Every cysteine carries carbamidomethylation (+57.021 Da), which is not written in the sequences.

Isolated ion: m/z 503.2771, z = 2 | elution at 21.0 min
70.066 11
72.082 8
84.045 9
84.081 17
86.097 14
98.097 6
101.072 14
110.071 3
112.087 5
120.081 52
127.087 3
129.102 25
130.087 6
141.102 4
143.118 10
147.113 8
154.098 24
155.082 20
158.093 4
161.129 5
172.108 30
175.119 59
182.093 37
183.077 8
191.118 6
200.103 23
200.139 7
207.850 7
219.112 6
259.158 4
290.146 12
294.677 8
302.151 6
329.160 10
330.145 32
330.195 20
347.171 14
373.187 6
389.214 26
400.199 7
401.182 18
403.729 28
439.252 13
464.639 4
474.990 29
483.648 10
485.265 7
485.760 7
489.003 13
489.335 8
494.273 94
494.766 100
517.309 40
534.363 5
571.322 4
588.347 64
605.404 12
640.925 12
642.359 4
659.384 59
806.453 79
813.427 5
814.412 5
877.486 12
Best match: QAFAAKVDR
Estimated confidence: 99%
Formula: C44H72N14O13
Calculated mass: 1004.5403 Da
Error: -0.7 ppm
Share of listed intensity explained: 78%
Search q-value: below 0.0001
Observed mass: 1004.540 Da
Ions assigned: precursor-NH3²⁺ 494.766; precursor-H2O²⁺ 494.273; y7 806.453; y5 588.347; y1 175.119; y6 659.384; Imm-F 120.081; y4 517.309; b2-H2O 182.093; b3-NH3 330.145; a2 172.108; y7²⁺ 403.729; y3 389.214; b2 200.103; y6²⁺ 330.195; b4-NH3 401.182; Imm-K-NH3 84.081; b3 347.171; a1 101.072; y8²⁺ 439.252; y2 290.146; y8 877.486; b3-H2O 329.160; Imm-Q-NH3 84.045; b2-NH3 183.077; Imm-V 72.082; y5²⁺ 294.677; int. AK 200.139; b4-H2O 400.199; int. AF 219.112; int. AF-CO 191.118; b8-H2O 813.427; Imm-R-NH3 112.087; b8-NH3 814.412; y4²⁺ 259.158; y1-NH3 158.093; y5-NH3 571.322; y6-NH3 642.359

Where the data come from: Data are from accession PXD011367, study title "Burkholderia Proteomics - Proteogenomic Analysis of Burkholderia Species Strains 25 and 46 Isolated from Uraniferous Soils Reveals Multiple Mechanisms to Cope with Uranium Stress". Species of origin: Burkholderia sp. H5.7(2011). Recorded for this sample: strain: SRS-46; genome: SAMN08567954; material: cells; treatment: untreated (no uranium); dose: 0 µM uranium; time: 1 day; medium: 4 M medium with 0.04% yeast extract. Protease for the digest: trypsin. Instrument for these spectra: Q Exactive.